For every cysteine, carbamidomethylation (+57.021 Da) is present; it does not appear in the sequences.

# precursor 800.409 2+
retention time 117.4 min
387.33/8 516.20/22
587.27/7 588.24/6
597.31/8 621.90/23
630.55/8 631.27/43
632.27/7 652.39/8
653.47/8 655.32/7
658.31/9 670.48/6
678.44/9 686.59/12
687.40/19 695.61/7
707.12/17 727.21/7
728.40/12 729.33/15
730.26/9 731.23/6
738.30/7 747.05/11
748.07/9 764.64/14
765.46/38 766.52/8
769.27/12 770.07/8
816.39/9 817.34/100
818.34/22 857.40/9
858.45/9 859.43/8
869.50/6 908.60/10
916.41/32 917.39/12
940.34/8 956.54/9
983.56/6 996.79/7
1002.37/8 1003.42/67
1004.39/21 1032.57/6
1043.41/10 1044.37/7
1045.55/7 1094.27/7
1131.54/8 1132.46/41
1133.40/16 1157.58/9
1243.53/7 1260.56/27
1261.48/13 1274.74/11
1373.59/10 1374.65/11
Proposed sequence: LLIQESVWDEAMR(+10.01) (99%)
Elemental formula: C64[13C]6H112N14[15N]4O22S; Theoretical neutral mass: 1598.8002 Da; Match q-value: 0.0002; Neutral mass: 1598.803 Da; Order taken from the database: A11-R13
What each peak is: 387.33 -> y3; 516.20 -> y4; 597.31 -> b5; 621.90 -> y10-H2O(2+); 631.27 -> y5; 632.27 -> y5 iso1; 678.44 -> y11-H2O(2+); 687.40 -> y11(2+); 765.46 -> b7-H2O; 817.34 -> y6; 818.34 -> y6 iso1; 916.41 -> y7; 917.39 -> y7 iso1; 1003.42 -> y8; 1004.39 -> y8 iso1; 1132.46 -> y9; 1133.40 -> y9 iso1; 1243.53 -> y10-NH3; 1260.56 -> y10; 1261.48 -> y10 iso1; 1373.59 -> y11

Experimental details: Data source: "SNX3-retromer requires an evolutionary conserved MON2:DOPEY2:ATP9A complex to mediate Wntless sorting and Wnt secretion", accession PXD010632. The specimen is from Homo sapiens. SILAC-labelled (light/medium/heavy) RPE-1 cells lysed in NP40 buffer; GFP nanotrap immunoisolation; pooled beads eluted in LDS buffer; SDS-PAGE separation; LC-MS/MS on LTQ Orbitrap Velos. Sample details: strain: RPE-1; material: cell lysate; extract: GFP nanotrap immunoprecipitation; silac channels: GFP (light), GFP-SNX3 (medium), GFP-SNX12 (heavy). The protease here was trypsin. Instrument: LTQ Orbitrap Velos; fragmentation: CID. Fragment masses are of low resolution, good to about 0.5 m/z.